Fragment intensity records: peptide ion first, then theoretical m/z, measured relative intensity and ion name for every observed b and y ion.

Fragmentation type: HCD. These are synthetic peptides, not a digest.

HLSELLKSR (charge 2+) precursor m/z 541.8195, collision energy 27
175.119	56	y_1
251.150	739	b_2
262.151	33	y_2
338.182	35	b_3
390.246	38	y_3
416.748	10	y_7++
467.225	37	b_4
473.290	113	y_8++
503.330	53	y_4
580.309	34	b_5
616.414	69	y_5
693.393	34	b_6
745.457	72	y_6
821.488	13	b_7
832.489	999	y_7
908.520	9	b_8
945.573	273	y_8

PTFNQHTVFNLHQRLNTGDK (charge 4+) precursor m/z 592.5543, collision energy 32
147.113	677	y_1
199.108	314	b_2
363.172	216	b_6++
413.696	287	b_7++
466.251	125	y_8++
534.781	133	y_9++
574.294	358	b_14+++
648.344	303	y_11++
721.879	423	y_12++
723.703	569	y_18+++
757.386	999	y_19+++
771.413	604	y_13++
821.937	487	y_14++
890.466	289	y_15++
954.495	114	y_16++
1011.517	120	y_17++
1068.554	148	y_9

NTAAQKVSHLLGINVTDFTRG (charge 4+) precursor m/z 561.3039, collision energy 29
216.098	155	b_2
287.135	69	b_3
333.188	124	y_3
348.669	109	y_6++
358.172	70	b_4
480.257	405	y_4
483.272	32	b_14+++
525.788	66	b_10++
549.977	51	b_16+++
582.330	132	b_11++
595.283	907	y_5
610.841	235	b_12++
667.383	269	b_13++
696.331	660	y_6
724.404	999	b_14++
773.939	197	b_15++
795.400	59	y_7
937.485	34	b_9

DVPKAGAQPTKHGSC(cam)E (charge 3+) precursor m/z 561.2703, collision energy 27
148.060	41	y_1
215.103	231	b_2
308.091	50	y_2
312.155	5	b_3
359.153	4	y_6++
384.206	15	b_8++
395.123	10	y_3
440.250	6	b_4
452.145	13	y_4
458.203	217	y_8++
511.287	11	b_5
586.262	39	y_11++
589.203	39	y_5
615.833	10	b_12++
621.780	140	y_12++
639.346	22	b_7
644.344	9	b_13++
685.828	87	y_13++
687.860	31	b_14++
717.298	29	y_6
734.354	999	y_14++
767.405	32	b_8
767.875	23	b_15++
818.346	28	y_7
915.399	196	y_8
1242.553	4	y_12

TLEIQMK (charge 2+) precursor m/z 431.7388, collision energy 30
147.113	69	y_1
215.139	309	b_2
278.153	183	y_2
324.673	2	y_5++
344.182	37	b_3
381.215	34	y_6++
406.212	126	y_3
457.266	2	b_4
519.296	259	y_4
585.324	1	b_5
648.339	999	y_5
761.423	132	y_6

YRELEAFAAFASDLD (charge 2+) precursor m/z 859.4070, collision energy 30
247.129	406	y_2
449.188	80	y_4
455.227	46	b_7++
490.745	303	b_8++
520.225	34	y_5
526.264	280	b_9++
562.298	55	b_4
599.798	101	b_10++
635.317	74	b_11++
667.293	62	y_6
691.341	145	b_5
762.378	183	b_6
909.446	303	b_7
980.484	449	b_8
1051.521	999	b_9
1198.589	329	b_10
1356.658	69	b_12
1471.685	348	b_13

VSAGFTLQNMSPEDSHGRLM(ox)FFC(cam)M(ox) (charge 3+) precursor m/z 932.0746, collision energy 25
166.053	62	y_1
187.108	191	b_2
258.145	51	b_3
315.166	94	b_4
326.084	217	y_2
462.235	95	b_5
563.282	160	b_6
659.280	63	y_10++
676.366	67	b_7
804.425	88	b_8
829.842	340	y_13++
873.358	395	y_14++
938.878	278	y_15++
995.899	880	y_16++
1059.929	690	y_17++
1116.471	579	y_18++
1166.995	999	y_19++
1235.070	168	b_22++
1240.529	218	y_20++
1269.039	330	y_21++
1304.558	212	y_22++

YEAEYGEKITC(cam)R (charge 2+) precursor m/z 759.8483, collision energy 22
293.113	217	b_2
364.150	151	b_3
436.197	134	y_3
493.193	145	b_4
513.755	57	y_8++
549.281	183	y_4
578.277	219	y_9++
613.795	999	y_10++
656.256	74	b_5
677.376	153	y_5
678.317	75	y_11++
842.320	62	b_7
863.440	424	y_7
970.415	48	b_8
1026.504	401	y_8
1083.499	111	b_9
1155.546	156	y_9
1226.583	198	y_10

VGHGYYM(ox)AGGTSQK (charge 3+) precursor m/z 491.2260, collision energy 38
147.113	320	y_1
157.097	102	b_2
275.171	118	y_2
294.156	168	b_3
339.156	49	b_6++
351.178	168	b_4
362.203	332	y_3
463.251	169	y_4
514.241	368	b_5
520.273	436	y_5
577.294	999	y_6
648.331	828	y_7
677.304	880	b_6
824.340	129	b_7

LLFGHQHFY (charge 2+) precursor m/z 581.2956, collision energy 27
182.081	78	y_1
227.175	558	b_2
329.150	345	y_2
366.167	109	y_5++
374.244	40	b_3
394.677	97	y_6++
417.224	334	b_7++
431.265	17	b_4
466.208	205	y_3
468.212	999	y_7++
490.759	342	b_8++
524.754	464	y_8++
568.324	63	b_5
594.267	100	y_4
696.383	76	b_6
731.326	140	y_5
788.347	381	y_6
833.442	369	b_7
935.416	830	y_7
980.510	20	b_8
1048.500	94	y_8

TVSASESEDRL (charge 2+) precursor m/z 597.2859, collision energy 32
201.123	260	b_2
288.155	48	b_3
288.203	55	y_2
403.230	33	y_3
531.739	7	b_10++
532.273	34	y_4
619.305	128	y_5
748.347	79	y_6
835.379	247	y_7
906.416	136	y_8
993.448	999	y_9
1092.517	8	y_10

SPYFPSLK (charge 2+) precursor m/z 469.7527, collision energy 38
147.113	725	y_1
185.092	820	b_2
260.197	382	y_2
347.229	195	y_3
348.155	165	b_3
426.237	123	y_7++
444.282	999	y_4
591.350	510	y_5
754.413	351	y_6

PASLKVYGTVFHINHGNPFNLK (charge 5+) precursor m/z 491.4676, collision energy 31
147.113	551	y_1
169.097	439	b_2
249.158	153	b_5++
256.129	399	b_3
260.197	154	y_2
261.158	79	y_4++
298.692	291	b_6++
309.684	690	y_5++
369.213	248	b_4
374.240	258	y_3
380.224	66	b_7++
430.895	180	y_11+++
459.258	74	b_9++
463.746	133	y_8++
479.918	126	y_12+++
497.308	208	b_5
509.949	125	b_14+++
521.308	251	y_4
546.623	136	y_14+++
555.635	115	b_15+++
565.630	182	y_15+++
574.642	190	b_16+++
577.309	179	y_10++
612.657	514	b_17+++
618.361	999	y_5
619.985	258	y_16+++
645.839	411	y_11++
650.856	118	b_12++
695.706	90	y_18+++
719.373	390	y_12++
732.404	174	y_6
733.401	140	y_19+++
764.420	93	b_14++
768.907	114	y_13++
789.425	171	y_7
847.942	304	y_15++
917.509	88	b_9
929.473	109	y_16++
1040.527	105	y_9
1040.542	105	b_19++

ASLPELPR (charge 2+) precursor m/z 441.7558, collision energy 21
159.076	38	b_2
175.119	1	y_1
272.160	32	b_3
306.179	902	y_5++
362.721	249	y_6++
369.213	2	b_4
385.256	32	y_3
406.237	2	y_7++
514.298	44	y_4
611.340	999	b_6
611.351	999	y_5
724.435	56	y_6
811.467	12	y_7